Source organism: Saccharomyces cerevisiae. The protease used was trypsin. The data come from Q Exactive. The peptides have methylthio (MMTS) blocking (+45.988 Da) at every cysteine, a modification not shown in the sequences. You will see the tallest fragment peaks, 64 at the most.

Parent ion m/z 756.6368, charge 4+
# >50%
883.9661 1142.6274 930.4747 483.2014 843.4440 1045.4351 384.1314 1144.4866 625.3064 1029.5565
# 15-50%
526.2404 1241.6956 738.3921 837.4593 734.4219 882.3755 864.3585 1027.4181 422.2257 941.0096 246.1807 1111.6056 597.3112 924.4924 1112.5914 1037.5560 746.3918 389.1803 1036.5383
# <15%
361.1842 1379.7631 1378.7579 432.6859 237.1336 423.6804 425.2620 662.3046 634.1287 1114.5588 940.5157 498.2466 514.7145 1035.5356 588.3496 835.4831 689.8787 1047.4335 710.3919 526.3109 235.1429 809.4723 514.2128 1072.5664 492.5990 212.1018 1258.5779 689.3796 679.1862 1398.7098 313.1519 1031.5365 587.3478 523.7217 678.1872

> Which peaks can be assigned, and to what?
425.26 y3 +HLR, 526.31 y4 +T, 689.38 y5 +Y, 746.39 y6 +G, 843.44 y7 +P, 422.23 y7^2+, 930.47 y8 +S, 1029.56 y9 +V, 1142.63 y10 +L, 1241.70 y11 +V, 1378.76 y12 +H, 689.88 y12^2+, 883.97 y16^2+, 940.52 y17^2+ +I, 384.13 b3 +DMH, 483.20 b4 +V, 882.38 b8, 1045.44 b9 +Y, 864.36 b8-H2O, 432.69 b8-H2O^2+, 1027.42 b9-H2O, 514.21 b9-H2O^2+, 514.71 b9-NH3^2+, 212.10 internal PN, 237.13 internal HV, 313.15 internal PNT, 389.18 internal PAGY, 526.24 internal PAGYH, 625.31 internal PAGYHV, 941.01 y17^2+ iso1, 1379.76 y12 iso1

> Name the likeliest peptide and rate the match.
{"DMHVPNTSYVIPAGYHVLVSPGYTHLR": 0.99}